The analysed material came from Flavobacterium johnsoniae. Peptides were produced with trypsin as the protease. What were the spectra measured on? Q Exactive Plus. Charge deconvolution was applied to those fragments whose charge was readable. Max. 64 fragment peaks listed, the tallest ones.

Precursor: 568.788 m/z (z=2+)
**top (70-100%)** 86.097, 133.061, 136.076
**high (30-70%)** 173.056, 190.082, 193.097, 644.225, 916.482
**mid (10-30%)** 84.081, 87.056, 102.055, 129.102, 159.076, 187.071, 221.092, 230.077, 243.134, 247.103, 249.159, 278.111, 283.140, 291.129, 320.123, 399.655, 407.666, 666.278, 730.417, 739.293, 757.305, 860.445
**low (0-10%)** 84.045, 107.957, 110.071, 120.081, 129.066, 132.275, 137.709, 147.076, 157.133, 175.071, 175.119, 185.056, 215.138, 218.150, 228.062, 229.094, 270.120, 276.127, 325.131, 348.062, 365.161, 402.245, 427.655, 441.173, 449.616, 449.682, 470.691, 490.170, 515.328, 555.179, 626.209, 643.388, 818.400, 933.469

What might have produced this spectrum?
GYGESQLLNR [very high, 99%]

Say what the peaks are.
175.12 [y1+], 402.25 [y3+], 515.33 [y4+], 643.39 [y5+], 730.42 [y6+], 916.48 [y8+], 221.09 [b2+], 278.11 [b3+], 193.10 [a2+], 84.05 [imm(E-H2O)], 86.10 [imm(L/I)], 87.06 [imm(N)], 102.06 [imm(E)], 136.08 [imm(Y)]

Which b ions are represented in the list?
b2 and b3.

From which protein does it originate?
OmpA/MotB domain protein (Fjoh_3950, A5FCV5), residues 619 to 628.